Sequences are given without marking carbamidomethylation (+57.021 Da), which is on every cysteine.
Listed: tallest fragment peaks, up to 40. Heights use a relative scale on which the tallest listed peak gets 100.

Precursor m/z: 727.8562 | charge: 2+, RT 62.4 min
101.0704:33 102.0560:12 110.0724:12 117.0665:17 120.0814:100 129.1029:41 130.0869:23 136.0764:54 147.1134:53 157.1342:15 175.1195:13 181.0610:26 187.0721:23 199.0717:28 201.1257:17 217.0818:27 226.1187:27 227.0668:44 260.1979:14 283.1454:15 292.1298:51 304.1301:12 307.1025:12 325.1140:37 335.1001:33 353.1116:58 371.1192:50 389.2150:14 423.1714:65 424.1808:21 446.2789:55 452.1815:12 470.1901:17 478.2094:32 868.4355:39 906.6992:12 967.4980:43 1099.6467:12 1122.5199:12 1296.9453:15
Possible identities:
- EDGSVVMYQWIK: 0.90
Modifications: none; Theoretical neutral mass: 1453.6912 Da; Error: +4.6 ppm; Bond coverage: 5 of 11; Measured neutral mass: 1453.698 Da
Explained peaks:
mz,ion
147.1134,y1 +K
260.1979,y2 +I
446.2789,y3 +W
868.4355,y6 +MYQ
967.4980,y7 +V
129.1029,y1-H2O
130.0869,y1-NH3
227.0668,b2-H2O
371.1192,b4-H2O
470.1901,b5-H2O
102.0560,a1
217.0818,a2
423.1714,internal-MYQ
478.2094,internal-YQW
101.0704,Q immonium
136.0764,Y immonium

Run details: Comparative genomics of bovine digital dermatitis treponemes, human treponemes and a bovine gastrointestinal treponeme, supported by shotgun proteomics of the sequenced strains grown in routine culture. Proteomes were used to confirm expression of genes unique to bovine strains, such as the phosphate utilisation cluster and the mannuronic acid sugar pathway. Conditions of this sample: organism: Treponema sp. T19; material: cell pellet. Digested with trypsin. Note that the instrument was Q Exactive.